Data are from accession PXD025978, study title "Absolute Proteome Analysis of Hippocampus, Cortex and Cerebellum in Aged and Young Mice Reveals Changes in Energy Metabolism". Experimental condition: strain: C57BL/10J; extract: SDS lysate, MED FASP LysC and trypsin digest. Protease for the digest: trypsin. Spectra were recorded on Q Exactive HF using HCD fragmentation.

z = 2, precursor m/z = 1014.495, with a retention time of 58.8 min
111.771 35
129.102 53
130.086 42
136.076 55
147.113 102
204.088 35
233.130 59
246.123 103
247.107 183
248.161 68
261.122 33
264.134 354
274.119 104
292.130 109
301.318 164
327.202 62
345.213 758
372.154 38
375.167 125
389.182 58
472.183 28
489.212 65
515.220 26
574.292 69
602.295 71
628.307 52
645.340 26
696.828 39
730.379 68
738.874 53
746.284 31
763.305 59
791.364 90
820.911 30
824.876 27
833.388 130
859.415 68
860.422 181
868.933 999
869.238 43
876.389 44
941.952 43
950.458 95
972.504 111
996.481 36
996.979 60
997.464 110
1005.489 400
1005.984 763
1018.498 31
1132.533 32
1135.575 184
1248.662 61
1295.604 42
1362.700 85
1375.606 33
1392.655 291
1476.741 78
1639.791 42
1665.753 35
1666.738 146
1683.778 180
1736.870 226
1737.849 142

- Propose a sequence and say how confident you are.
  QYPYNNLYLERGGDPTK
Certainty: firm

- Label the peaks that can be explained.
  y1-H2O 129.102, y1-NH3 130.086, immonium Y 136.076, y1 147.113, internal-YP-CO 233.130, y2 248.161, internal-YP 261.122, a2 264.134, b2-H2O 274.119, b2 292.130, y3-H2O 327.202, y3 345.213, b3-NH3 372.154, internal-PYN 375.167, b3 389.182, internal-PYNN 489.212, y6 574.292, internal-PYNNL 602.295, y7 730.379, y13++ 738.874, b6-NH3 763.305, b14-H2O++ 833.388, y8 859.415, y15-NH3++ 860.422, y15++ 868.933, b7-NH3 876.389, y16-NH3++ 941.952, y16++ 950.458, y9 972.504, parent-H2O++ 1005.489, parent-NH3++ 1005.984, y10 1135.575, y11 1248.662, y12 1362.700, y13 1476.741, y14 1639.791, b14-H2O 1665.753, b14-NH3 1666.738, b14 1683.778, y15 1736.870

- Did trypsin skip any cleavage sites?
  Yes; the enzyme missed 1, after R11.

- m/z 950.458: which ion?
  m/z 950.458, ion y16++, the last 16 residues (YPYNNLYLERGGDPTK), charge 2+.